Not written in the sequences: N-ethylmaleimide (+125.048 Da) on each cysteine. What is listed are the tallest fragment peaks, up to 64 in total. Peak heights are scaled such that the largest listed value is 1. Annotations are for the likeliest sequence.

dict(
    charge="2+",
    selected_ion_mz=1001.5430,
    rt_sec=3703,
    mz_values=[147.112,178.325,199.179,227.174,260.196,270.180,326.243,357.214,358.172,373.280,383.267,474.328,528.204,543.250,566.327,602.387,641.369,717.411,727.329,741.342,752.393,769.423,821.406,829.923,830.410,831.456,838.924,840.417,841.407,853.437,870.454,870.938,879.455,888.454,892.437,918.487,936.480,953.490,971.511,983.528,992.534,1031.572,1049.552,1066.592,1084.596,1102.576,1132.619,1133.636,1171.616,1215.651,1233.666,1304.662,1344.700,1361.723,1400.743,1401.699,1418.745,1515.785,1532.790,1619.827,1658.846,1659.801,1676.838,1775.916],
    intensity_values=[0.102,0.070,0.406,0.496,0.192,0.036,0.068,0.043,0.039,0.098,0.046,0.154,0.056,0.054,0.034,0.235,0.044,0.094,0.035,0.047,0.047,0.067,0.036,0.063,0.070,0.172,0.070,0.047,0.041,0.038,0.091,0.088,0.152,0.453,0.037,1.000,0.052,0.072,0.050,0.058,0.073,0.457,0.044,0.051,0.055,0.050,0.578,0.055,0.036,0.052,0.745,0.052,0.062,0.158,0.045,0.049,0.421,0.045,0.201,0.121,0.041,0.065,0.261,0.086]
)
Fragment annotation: y9+ at 918.487; y12+ at 1233.666; y11+ at 1132.619; b2+ at 227.174; y10+ at 1031.572; y18++ at 888.454; y14+ at 1418.745; a2+ at 199.179; y17+ at 1676.838; y6+ at 602.387; y15+ at 1532.790; y2+ at 260.196; y8+ at 831.456; y13+ at 1361.723; y4+ at 474.328; y18-H2O++ at 879.455; y16+ at 1619.827; y1+ at 147.112; y3+ at 373.280; y7+ at 717.411; y18+ at 1775.916; precursor-H2O++ at 992.534; y17-NH3++ at 830.410; y17++ at 838.924; b3+ at 326.243; b8+ at 769.423; y17-NH3+ at 1659.801; y17-H2O++ at 829.923; y13-NH3+ at 1344.700; b11+ at 1084.596; y19-NH3++ at 936.480; y12-H2O+ at 1215.651; b11-H2O+ at 1066.592; b10+ at 971.511; b8-NH3+ at 752.393; b4+ at 383.267; y14-H2O+ at 1400.743; internal-IVGS at 357.214; y17-H2O+ at 1658.846; internal-VGSN at 358.172; b9-NH3+ at 853.437; internal-IVG at 270.180; b6-H2O+ at 566.327
Peptide matches:
- LIVGSNGQTTISNDGATILK (99%)
Formula: C85H148N24O31; Calculated mass: 2001.0742 Da; Matched intensity: 88%; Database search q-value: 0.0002

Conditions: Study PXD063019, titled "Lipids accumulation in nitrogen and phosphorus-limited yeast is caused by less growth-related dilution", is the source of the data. The study covers Yarrowia lipolytica and Rhodotorula toruloides. Sample conditions: strain: IFO0880; material: cells; method: label-free data-dependent acquisition, Orbitrap Fusion Lumos. Protein digestion was performed with trypsin. Method used for fragmentation: HCD.